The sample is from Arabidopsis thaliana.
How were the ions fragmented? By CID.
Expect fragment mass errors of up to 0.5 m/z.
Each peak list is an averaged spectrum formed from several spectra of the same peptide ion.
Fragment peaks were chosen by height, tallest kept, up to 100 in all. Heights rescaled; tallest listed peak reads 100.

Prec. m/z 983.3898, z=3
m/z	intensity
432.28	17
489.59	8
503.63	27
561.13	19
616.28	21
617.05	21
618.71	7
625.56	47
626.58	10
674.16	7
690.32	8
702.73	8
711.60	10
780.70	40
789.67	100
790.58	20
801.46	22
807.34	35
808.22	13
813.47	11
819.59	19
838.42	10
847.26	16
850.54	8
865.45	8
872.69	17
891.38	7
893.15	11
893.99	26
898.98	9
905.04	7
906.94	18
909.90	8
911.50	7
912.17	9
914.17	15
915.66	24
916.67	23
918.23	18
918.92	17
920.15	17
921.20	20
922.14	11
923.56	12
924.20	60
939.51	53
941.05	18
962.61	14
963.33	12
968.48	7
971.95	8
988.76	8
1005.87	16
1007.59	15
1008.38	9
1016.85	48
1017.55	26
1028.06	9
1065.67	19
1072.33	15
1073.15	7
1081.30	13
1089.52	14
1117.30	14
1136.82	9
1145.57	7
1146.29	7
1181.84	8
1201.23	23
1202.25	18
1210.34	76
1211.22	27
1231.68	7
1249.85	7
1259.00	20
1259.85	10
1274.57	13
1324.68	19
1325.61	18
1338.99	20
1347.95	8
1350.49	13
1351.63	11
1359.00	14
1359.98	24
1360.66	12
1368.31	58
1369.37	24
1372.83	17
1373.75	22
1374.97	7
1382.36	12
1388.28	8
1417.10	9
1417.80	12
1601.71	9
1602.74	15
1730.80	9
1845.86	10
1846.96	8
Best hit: (me2)-SSGGDEEEGNVS(ph)DRGDEDEEEEASRK(me2)
Confidence: 99%
Modifications: dimethylation on the N-terminus, phosphorylation on S12 and dimethylation on K26
Share of listed intensity explained: 35%
Bonds covered: 11 of 25
Species: Arabidopsis thaliana
Residues whose order the peaks leave open: G3-D5, G9-V11, G15-D16, E17-K26
Fragment matches:
| m/z | ion |
|---|---|
| 432.28 | b_5 |
| 561.13 | b_6 |
| 625.56 | y_10^2+ |
| 690.32 | b_7 |
| 711.60 | y_12^2+ |
| 789.67 | y_13^2+ |
| 807.34 | y_21-98^3+ |
| 847.26 | y_14^2+ |
| 850.54 | b_16^2+ |
| 923.56 | b_18-98^2+ |
| 1016.85 | y_18-98^2+ |
| 1028.06 | b_19-18^2+ or y_17-18^2+ |
| 1065.67 | y_18^2+ |
| 1072.33 | b_11-17 |
| 1073.15 | b_11-17 isotope |
| 1089.52 | b_11 |
| 1145.57 | y_20-98^2+ |
| 1181.84 | b_22-98^2+ |
| 1210.34 | y_21-98^2+ |
| 1231.68 | y_10-18 |
| 1259.00 | y_21^2+ |
| 1324.68 | y_24-98^2+ |
| 1368.31 | y_25-98^2+ |
| 1373.75 | y_24^2+ |
| 1417.10 | y_25^2+ |
| 1601.71 | b_16-98 |